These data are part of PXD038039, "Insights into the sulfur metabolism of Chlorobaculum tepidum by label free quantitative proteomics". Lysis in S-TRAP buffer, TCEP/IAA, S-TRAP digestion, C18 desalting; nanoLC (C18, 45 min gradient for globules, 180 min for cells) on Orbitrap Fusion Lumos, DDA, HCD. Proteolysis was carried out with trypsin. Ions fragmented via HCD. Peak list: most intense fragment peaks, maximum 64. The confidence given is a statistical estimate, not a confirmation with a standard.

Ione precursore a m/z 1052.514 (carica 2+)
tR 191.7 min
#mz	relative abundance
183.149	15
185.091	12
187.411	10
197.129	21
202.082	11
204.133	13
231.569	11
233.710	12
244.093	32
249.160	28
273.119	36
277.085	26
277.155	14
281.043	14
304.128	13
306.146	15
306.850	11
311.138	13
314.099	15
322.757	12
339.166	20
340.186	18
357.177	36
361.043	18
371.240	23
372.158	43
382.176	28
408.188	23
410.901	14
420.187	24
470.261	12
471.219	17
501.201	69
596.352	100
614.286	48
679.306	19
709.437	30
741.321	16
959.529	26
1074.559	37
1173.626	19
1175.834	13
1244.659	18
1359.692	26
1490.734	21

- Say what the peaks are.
  m/z 371.24: y3
m/z 596.35: y5
m/z 709.44: y6
m/z 959.53: y8
m/z 1074.56: y9
m/z 1173.63: y10
m/z 1244.66: y11
m/z 1359.69: y12
m/z 1490.73: y13
m/z 372.16: b3
m/z 501.20: b4
m/z 614.29: b5
m/z 197.13: a2
m/z 249.16: int YI-28
m/z 277.09: int M(+15.99)E
m/z 277.16: int YI

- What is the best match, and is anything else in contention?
  (-17.03)-QIM(+15.99)ELMDAVDSYIPQPVR, high

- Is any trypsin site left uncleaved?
  No, none.

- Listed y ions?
  y3, y5, y6, y8, y9, y10, y11, y12 and y13.

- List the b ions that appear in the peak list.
  b3, b4 and b5.